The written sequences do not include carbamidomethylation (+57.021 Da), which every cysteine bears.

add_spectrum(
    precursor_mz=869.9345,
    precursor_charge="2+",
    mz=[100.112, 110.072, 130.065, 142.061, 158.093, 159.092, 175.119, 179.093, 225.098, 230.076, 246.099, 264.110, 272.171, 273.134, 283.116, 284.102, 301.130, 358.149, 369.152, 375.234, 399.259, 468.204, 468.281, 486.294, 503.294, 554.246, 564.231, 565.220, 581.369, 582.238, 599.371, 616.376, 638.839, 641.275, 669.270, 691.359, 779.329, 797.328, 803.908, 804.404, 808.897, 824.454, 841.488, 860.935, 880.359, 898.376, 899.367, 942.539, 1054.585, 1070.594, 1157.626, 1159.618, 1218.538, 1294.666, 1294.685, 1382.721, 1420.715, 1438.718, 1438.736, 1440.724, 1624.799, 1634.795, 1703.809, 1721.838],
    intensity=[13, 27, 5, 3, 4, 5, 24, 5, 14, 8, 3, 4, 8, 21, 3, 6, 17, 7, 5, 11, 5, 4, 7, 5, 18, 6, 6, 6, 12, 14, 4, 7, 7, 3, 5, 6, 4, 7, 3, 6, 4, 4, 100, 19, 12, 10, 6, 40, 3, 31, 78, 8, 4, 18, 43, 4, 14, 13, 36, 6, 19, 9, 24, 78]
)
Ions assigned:
* 175.119 = y1
* 375.234 = y3
* 503.294 = y4
* 616.376 = y5
* 841.488 = y7
* 942.539 = y8
* 1070.594 = y9
* 1157.626 = y10
* 1294.685 = y11
* 691.359 = y12++
* 1438.736 = y13
* 1624.799 = y14
* 301.130 = b2
* 358.149 = b3
* 582.238 = b5
* 669.270 = b6
* 797.328 = b7
* 898.376 = b8
* 158.093 = y1-NH3
* 824.454 = y7-NH3
* 638.839 = y11-H2O++
* 1420.715 = y13-H2O
* 803.908 = y14-H2O++
* 804.404 = y14-NH3++
* 283.116 = b2-H2O
* 284.102 = b2-NH3
* 564.231 = b5-H2O
* 565.220 = b5-NH3
* 779.329 = b7-H2O
* 880.359 = b8-H2O
* 273.134 = a2
* 554.246 = a5
* 641.275 = a6
* 860.935 = precursor-H2O++
* 225.098 = internal-SH
* 369.152 = internal-GSHS
* 110.072 = immonium H
* 159.092 = immonium W
Rank 1: NWGSHSQTPQIQSIR (high, 99%)
PTMs: none | Formula: C74H115N25O24 | Calculated mass: 1737.8547 Da | Error: -0.1 ppm | Backbone bonds with an ion: 12 of 14 | From protein: Crystallin, beta A1, like 1 (cryba1l1, A0A8M1N5I8) | Location: 190-204 | Protein's organism: Danio rerio

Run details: This sample is of Danio rerio origin. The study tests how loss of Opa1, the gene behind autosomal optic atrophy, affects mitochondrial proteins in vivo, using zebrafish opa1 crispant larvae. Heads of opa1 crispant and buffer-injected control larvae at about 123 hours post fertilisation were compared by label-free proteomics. Conditions of this sample: material: larval heads. The proteins were cleaved with trypsin. Mass spectrometer used: Q Exactive. Processing: isotope clusters collapsed and converted to charge 1; other peaks left as measured.